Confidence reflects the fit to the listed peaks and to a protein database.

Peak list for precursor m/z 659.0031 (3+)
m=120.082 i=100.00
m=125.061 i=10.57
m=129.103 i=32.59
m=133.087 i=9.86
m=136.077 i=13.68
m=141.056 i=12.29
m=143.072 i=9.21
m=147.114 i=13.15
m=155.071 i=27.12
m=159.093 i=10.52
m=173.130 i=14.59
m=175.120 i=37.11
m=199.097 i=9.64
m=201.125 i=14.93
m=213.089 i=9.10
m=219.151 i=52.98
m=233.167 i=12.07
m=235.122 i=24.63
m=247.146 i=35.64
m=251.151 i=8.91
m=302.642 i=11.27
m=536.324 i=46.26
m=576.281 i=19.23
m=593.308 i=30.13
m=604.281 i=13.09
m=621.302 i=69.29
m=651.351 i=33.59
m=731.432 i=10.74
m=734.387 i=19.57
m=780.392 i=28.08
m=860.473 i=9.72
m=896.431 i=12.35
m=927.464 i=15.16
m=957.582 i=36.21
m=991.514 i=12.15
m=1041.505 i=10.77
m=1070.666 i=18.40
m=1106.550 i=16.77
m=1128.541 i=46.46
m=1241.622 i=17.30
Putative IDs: {"KEEPHLLSNFEDFLTR": "99%"}
Modifications: none
Theoretical neutral mass: 1973.9847 Da
Precursor error: +1.4 ppm
Explained intensity: 58%
Bonds covered: 9 of 15
Protein's organism: Homo sapiens
Neutral mass: 1973.987 Da
Stretches of unproven order: K1-H5, F13-T15
Marked peaks:
120.082,imm. F
621.302,b5
1128.541,y9
536.324,y4
175.120,y1
651.351,y5
593.308,a5
780.392,y6
235.122,internal PH
734.387,b6
1241.622,y10
927.464,y7
201.125,internal LS
173.130,internal LS-CO
604.281,b5-NH3
302.642,b5-NH3^2+
1041.505,y8
251.151,internal HL

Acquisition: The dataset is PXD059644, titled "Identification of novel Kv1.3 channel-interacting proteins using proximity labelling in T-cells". Material from Homo sapiens was analysed. The sample: strain: Jurkat clone E6-1; material: cells; medium: RPMI-1640 with 10% FBS. Peptides were generated by digestion with trypsin. Spectra were acquired on Q Exactive. The peak lists were processed by MaxQuant, which moves fragments of known charge to their 1+ m/z.